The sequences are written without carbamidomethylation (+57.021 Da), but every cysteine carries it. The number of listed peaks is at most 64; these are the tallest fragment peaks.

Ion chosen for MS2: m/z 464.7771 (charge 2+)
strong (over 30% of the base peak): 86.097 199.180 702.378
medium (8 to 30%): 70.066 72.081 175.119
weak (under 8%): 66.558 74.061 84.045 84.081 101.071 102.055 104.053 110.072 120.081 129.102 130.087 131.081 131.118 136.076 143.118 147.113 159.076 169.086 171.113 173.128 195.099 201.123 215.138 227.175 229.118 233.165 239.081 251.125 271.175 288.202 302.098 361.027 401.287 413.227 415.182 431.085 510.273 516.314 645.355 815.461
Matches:
1) LLGEDLLR [0.99]
Modifications: none; Calculated monoisotopic mass: 927.5389 Da; Mass error: +0.8 ppm; Matched intensity: 77%; Backbone bonds with an ion: 7 of 7; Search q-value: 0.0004; From protein: Ankyrin repeat protein 1 (GL50803_007414, A8BXB8); Order not fixed by the main ion series: none
Fragment assignments: {"84.045": "E-H2O immonium", "86.097": "L/I immonium", "102.055": "E immonium", "143.118": "LG-CO internal", "171.113": "LG internal", "175.119": "y1", "199.180": "a2", "201.123": "DL-CO internal", "227.175": "b2", "229.118": "DL internal", "271.175": "y2-NH3", "288.202": "y2", "302.098": "GED internal", "401.287": "y3", "415.182": "LGED internal", "516.314": "y4", "645.355": "y5", "702.378": "y6", "815.461": "y7"}

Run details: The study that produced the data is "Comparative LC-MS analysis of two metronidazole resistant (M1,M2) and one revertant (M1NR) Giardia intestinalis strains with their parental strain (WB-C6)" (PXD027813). Sample from Giardia lamblia ATCC 50803. Sample details: material: trophozoite cells; medium: TYI-S-33; strain: WB-C6; genotype: parental, metronidazole sensitive. Proteins were cut into peptides with trypsin. Fragment spectra were generated by HCD and measured on Q Exactive Plus.